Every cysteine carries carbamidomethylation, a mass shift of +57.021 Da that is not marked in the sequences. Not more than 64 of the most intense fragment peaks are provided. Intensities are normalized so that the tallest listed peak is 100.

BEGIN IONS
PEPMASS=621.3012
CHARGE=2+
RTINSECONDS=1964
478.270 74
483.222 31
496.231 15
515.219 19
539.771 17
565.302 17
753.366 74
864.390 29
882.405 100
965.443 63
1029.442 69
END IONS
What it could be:
#1 VLM[+15.9949]EMGSPFSK	99%
Calculated mass: 1240.5832 Da
Precursor mass error: +3.8 ppm
Matched intensity: 94%
Cleavages seen: 5 of 10
Observed mass: 1240.588 Da
Stretches of unproven order: V1-L2, M5-G6, P8-K11
Explained peaks:
478.270: y(4)
565.302: y(5)
753.366: y(7)
882.405: y(8)
1029.442: y(9)
515.219: y(9)^2
864.390: y(8)-H2O
965.443: y(9)-CH4SO
483.222: y(9)-CH4SO^2

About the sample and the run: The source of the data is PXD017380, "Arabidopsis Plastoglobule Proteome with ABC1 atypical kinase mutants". Organism: Arabidopsis thaliana. Digestion of the proteins employed trypsin. MS used: Q Exactive.